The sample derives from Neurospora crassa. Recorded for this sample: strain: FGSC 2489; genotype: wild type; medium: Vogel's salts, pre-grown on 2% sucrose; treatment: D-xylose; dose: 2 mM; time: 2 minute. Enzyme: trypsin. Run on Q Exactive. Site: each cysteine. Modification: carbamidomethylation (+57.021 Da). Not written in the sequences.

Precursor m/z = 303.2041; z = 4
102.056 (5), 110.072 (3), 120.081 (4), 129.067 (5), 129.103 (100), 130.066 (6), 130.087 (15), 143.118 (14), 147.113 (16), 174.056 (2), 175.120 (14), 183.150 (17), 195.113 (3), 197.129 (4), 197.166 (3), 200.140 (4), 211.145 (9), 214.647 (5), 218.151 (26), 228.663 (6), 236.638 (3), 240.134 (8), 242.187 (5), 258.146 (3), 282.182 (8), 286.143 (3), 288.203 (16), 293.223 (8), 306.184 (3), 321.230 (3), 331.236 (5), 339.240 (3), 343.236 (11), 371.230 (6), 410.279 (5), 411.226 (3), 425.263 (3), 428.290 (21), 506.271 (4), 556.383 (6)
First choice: LKELGIKPIAK (almost certain, 99%)
Modified residues: none
Formula: C57H104N14O14
Matched intensity: 62%
Backbone bonds with an ion: 7 of 10
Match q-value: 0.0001
From protein: acetyl-CoA C-acetyltransferase (NCU02571, Q7SHP4)
Protein's organism: Neurospora crassa
Neutral mass: 1208.787 Da
Residues the ladder does not order: L1-K2, L4-I6
Identified fragments: {"Imm-E": 102.056, "y1-H2O+": 129.103, "y1-NH3+": 130.087, "y1+": 147.113, "y2-H2O+": 200.140, "y4++": 214.647, "y2+": 218.151, "b2+": 242.187, "int. PIA": 282.182, "y3+": 331.236, "int. IKP": 339.240, "a3+": 343.236, "b3+": 371.230, "y4-H2O+": 410.279, "y4+": 428.290, "y5+": 556.383}